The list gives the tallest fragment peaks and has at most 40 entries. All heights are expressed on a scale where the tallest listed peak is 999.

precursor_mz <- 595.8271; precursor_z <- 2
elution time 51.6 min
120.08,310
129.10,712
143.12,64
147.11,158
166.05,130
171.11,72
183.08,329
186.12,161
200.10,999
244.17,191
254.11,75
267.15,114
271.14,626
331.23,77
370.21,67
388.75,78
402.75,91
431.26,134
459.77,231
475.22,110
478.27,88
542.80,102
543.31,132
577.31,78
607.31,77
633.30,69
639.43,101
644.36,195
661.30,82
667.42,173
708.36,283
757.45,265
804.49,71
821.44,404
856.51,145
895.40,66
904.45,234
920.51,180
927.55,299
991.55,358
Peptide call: AQAVITEM[Oxidation]LAK (near certain)
Modifications: oxidation on M8
Molecular formula: C51H91N13O17S
Calculated monoisotopic mass: 1189.6377 Da
Error: +1.7 ppm
Matched intensity: 67%
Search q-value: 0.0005
Observed mass: 1189.640 Da
Fragment ions:
- y1+, 147.11
- y3+, 331.23
- y4+, 478.27
- y5+, 607.31
- y6+, 708.36
- y7+, 821.44
- y8+, 920.51
- y9+, 991.55
- b2+, 200.10
- b3+, 271.14
- b4+, 370.21
- y1-H2O+, 129.10
- y6-CH4SO+, 644.36
- y7-CH4SO+, 757.45
- y8-CH4SO+, 856.51
- y9-CH4SO+, 927.55
- b2-NH3+, 183.08
- b3-NH3+, 254.11
- internal AV-CO, 143.12
- internal AV, 171.11

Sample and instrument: Derived from Marchantia polymorpha. For digestion, trypsin was used. Precursors were fragmented using HCD; instrument: Orbitrap Exploris 480.